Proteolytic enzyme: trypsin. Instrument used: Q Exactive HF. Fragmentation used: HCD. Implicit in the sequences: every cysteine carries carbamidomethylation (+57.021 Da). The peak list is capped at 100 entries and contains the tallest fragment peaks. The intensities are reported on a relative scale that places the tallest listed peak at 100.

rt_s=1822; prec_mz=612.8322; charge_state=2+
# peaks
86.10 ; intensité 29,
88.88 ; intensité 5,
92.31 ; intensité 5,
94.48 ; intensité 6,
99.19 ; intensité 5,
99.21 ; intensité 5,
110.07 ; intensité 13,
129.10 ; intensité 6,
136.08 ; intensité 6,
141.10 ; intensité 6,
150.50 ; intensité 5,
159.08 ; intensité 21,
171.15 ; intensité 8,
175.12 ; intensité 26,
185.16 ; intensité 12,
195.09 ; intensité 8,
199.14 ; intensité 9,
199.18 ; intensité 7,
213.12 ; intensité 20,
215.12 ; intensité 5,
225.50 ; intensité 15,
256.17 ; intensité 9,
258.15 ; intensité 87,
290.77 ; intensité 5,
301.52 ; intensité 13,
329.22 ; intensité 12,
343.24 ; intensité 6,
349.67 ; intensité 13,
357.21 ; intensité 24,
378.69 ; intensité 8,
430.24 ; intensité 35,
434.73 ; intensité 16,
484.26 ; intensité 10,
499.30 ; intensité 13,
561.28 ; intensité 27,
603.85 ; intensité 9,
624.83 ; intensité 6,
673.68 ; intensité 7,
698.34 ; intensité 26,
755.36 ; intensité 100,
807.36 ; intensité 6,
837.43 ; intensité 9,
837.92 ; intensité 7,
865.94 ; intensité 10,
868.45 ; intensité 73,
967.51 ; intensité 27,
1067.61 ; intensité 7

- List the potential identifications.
  - TGVVIGHMGPTR (99%)

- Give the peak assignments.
  y7 755.36
b3 258.15
y8 868.45
y4 430.24
L/I immonium 86.10
y9 967.51
y5 561.28
y6 698.34
y1 175.12
b4 357.21
b2 159.08
y8 2+ 434.73
H immonium 110.07
y6 2+ 349.67
a4 329.22
y9 2+ 484.26
internal GVV 256.17
internal VV 199.14
internal GH 195.09
internal VV-CO 171.15

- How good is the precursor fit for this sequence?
  Using the theoretical m/z of 612.8295, one obtains an error of +4.4 ppm.

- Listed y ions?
  y1, y4, y5, y6, y7, y8 and y9.

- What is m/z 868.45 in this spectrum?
  Ion: y8. m/z: 868.45. Corresponds to the last 8 residues (IGHMGPTR), charge 1+.